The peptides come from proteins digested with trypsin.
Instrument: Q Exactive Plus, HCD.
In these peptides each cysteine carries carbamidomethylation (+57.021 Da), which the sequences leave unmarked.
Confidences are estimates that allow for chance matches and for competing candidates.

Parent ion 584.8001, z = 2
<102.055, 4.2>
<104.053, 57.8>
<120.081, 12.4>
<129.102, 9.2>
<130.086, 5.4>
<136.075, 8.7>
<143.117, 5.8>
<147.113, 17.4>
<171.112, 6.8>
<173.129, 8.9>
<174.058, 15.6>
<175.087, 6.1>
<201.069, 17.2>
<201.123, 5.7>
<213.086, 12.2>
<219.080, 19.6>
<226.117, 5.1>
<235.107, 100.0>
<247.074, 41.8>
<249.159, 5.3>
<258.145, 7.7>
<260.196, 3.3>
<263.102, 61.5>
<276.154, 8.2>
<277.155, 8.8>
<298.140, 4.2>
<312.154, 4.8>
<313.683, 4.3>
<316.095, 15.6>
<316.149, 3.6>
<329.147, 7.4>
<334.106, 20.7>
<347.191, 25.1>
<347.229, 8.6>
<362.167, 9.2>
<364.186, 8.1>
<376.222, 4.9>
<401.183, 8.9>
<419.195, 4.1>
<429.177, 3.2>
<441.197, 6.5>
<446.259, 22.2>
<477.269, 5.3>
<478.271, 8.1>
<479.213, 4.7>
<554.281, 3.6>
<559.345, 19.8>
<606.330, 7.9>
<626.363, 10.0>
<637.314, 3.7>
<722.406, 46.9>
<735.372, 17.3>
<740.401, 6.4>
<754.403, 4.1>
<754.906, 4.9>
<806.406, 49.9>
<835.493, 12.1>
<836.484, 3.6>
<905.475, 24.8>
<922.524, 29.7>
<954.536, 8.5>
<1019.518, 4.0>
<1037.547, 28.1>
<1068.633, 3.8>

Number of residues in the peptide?
The peptide is 10 residues long.

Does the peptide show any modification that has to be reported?
No, none.

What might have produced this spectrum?
MDSLYLVAEK, confident, 99%

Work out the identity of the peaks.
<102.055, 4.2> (E immonium)
<104.053, 57.8> (M immonium)
<120.081, 12.4> (?)
<129.102, 9.2> (y1-H2O)
<130.086, 5.4> (y1-NH3)
<136.075, 8.7> (Y immonium)
<143.117, 5.8> (int. VA-CO)
<147.113, 17.4> (y1)
<171.112, 6.8> (int. VA)
<173.129, 8.9> (int. SL-CO)
<174.058, 15.6> (?)
<175.087, 6.1> (?)
<201.069, 17.2> (?)
<201.123, 5.7> (int. SL)
<213.086, 12.2> (?)
<219.080, 19.6> (a2)
<226.117, 5.1> (?)
<235.107, 100.0> (?)
<247.074, 41.8> (b2)
<249.159, 5.3> (int. LY-CO)
<258.145, 7.7> (y2-H2O)
<260.196, 3.3> (?)
<263.102, 61.5> (?)
<276.154, 8.2> (y2)
<277.155, 8.8> (int. LY)
<298.140, 4.2> (int. DSL-H2O)
<312.154, 4.8> (?)
<313.683, 4.3> (?)
<316.095, 15.6> (b3-H2O)
<316.149, 3.6> (int. DSL)
<329.147, 7.4> (?)
<334.106, 20.7> (b3)
<347.191, 25.1> (y3)
<347.229, 8.6> (?)
<362.167, 9.2> (?)
<364.186, 8.1> (int. SLY)
<376.222, 4.9> (int. YLV)
<401.183, 8.9> (?)
<419.195, 4.1> (?)
<429.177, 3.2> (b4-H2O)
<441.197, 6.5> (?)
<446.259, 22.2> (y4)
<477.269, 5.3> (int. SLYL)
<478.271, 8.1> (?)
<479.213, 4.7> (int. DSLY)
<554.281, 3.6> (?)
<559.345, 19.8> (y5)
<606.330, 7.9> (?)
<626.363, 10.0> (?)
<637.314, 3.7> (?)
<722.406, 46.9> (y6)
<735.372, 17.3> (?)
<740.401, 6.4> (?)
<754.403, 4.1> (?)
<754.906, 4.9> (?)
<806.406, 49.9> (?)
<835.493, 12.1> (y7)
<836.484, 3.6> (?)
<905.475, 24.8> (?)
<922.524, 29.7> (y8)
<954.536, 8.5> (?)
<1019.518, 4.0> (?)
<1037.547, 28.1> (y9)
<1068.633, 3.8> (?)

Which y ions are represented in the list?
y1, y2, y3, y4, y5, y6, y7, y8 and y9.

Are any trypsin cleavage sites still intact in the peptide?
The peptide contains none.

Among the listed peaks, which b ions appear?
b2 and b3.

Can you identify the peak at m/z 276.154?
At m/z 276.154 the ion is y2, which denotes the last 2 residues (EK), charge 1+.